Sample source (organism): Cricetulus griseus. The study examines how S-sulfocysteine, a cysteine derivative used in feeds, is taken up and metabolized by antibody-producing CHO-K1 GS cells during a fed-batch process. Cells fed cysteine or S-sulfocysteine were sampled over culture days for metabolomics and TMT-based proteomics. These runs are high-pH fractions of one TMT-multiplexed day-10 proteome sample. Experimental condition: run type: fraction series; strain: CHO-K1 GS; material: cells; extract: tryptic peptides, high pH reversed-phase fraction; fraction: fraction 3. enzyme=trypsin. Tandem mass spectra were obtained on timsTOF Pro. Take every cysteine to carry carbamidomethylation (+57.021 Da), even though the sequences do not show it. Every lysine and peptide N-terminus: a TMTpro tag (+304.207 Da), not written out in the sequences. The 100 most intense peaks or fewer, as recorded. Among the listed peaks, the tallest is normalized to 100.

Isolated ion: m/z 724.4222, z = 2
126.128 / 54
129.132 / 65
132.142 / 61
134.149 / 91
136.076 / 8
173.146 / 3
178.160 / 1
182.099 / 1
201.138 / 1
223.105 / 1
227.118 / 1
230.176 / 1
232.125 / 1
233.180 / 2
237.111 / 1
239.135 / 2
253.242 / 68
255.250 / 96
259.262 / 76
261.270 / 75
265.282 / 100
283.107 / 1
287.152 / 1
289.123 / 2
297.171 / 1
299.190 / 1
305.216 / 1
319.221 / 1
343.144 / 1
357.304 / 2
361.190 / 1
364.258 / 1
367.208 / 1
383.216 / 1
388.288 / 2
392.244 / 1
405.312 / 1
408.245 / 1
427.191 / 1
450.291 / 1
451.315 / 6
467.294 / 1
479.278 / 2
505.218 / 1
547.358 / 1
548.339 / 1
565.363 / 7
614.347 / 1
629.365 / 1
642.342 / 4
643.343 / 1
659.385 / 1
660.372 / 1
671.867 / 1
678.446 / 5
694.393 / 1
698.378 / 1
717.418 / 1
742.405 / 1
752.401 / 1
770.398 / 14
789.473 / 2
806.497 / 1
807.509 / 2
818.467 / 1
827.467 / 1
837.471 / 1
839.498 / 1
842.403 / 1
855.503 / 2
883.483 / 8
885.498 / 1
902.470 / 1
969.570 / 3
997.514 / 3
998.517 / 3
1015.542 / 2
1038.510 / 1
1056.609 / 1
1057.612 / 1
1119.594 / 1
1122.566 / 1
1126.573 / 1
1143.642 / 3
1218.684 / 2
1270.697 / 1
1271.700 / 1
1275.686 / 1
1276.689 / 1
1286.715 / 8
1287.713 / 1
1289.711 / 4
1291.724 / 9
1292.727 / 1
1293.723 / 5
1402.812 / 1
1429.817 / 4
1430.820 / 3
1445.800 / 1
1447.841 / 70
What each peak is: 134.149 tag reporter, 1447.841 precursor, 129.132 tag reporter, 132.142 tag reporter, 126.128 tag reporter, 770.398 b4, 136.076 Imm-Y, 883.483 b5, 565.363 y2, 451.315 y1, 678.446 y3, 642.342 b3, 969.570 y5, 789.473 y4-17, 479.278 b2, 742.405 a4, 1056.609 y6, 392.244 b1, 614.347 a3, 643.343 b3 iso1, 548.339 y2-17, 806.497 y4, 305.216 intact tag, 1057.612 y6 iso1
Peptide matches:
  SSYQINK, highly likely
Chemical formula: C52[13C]14H108N12[15N]4O19
From protein: Cystatin-B (Cstb, G3IKQ6)
Species: Cricetulus griseus